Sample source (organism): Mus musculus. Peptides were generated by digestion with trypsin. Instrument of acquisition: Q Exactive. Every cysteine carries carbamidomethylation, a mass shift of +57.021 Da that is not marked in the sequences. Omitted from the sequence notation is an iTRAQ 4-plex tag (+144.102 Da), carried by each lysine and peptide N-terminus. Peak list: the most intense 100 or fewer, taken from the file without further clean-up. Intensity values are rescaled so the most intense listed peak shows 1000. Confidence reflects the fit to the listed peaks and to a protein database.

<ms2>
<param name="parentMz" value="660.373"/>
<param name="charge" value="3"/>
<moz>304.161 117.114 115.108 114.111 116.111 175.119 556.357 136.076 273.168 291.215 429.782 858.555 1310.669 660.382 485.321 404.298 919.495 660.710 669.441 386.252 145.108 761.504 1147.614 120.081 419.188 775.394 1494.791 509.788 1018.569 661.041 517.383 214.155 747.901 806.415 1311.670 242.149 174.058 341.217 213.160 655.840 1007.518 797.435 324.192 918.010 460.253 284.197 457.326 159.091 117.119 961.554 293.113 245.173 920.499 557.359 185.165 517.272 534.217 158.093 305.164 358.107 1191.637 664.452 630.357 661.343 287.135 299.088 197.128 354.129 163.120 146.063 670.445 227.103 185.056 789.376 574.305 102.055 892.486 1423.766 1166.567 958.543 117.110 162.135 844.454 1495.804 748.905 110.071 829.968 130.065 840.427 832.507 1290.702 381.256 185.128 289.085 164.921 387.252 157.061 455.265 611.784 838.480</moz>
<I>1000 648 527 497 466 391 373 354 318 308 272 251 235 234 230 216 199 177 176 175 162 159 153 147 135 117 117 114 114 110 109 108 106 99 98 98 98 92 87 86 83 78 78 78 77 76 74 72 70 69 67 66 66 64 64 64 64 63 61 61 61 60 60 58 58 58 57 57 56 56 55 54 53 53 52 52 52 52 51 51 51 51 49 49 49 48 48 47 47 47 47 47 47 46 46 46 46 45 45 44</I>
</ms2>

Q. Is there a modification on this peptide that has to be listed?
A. None to report.

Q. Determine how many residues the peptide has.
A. 14 residues long.

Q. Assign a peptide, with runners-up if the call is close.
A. QLVAIYEVLKDDER
Chance of being right: 0.99

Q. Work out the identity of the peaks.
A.
ion	m/z
immonium E	102.055
reporter	114.111
reporter	115.108
reporter	116.111
reporter	117.110
reporter	117.114
reporter	117.119
immonium Y	136.076
intact tag	145.108
y1-NH3	158.093
y1	175.119
internal AI	185.128
internal LV-CO	185.165
internal LV	213.160
a1	245.173
b1	273.168
internal LVA	284.197
y2-NH3	287.135
internal YE	293.113
y2	304.161
y2 iso1	305.164
b2	386.252
b2 iso1	387.252
y3	419.188
a3	457.326
y6^2	460.253
b3	485.321
y7^2	509.788
y4	534.217
b4	556.357
b4 iso1	557.359
y8^2	574.305
y9^2	655.840
b5	669.441
b5 iso1	670.445
y11^2	747.901
y12^2	797.435
y5	806.415
b12-NH3^2	829.968
b6	832.507
b12^2	838.480
y6	919.495
y6 iso1	920.499
b7	961.554
y7	1018.569
y8	1147.614
y9	1310.669
y9 iso1	1311.670
y10	1423.766
y11	1494.791
y11 iso1	1495.804

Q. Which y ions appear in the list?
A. y1, y2, y3, y4, y5, y6, y7, y8, y9, y10, y11 and y12.

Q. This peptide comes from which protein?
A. DnaJ homolog subfamily C member 1 (Dnajc1, Q61712), residues 104 to 117.

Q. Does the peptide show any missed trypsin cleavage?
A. Count: 1. Location: after K10.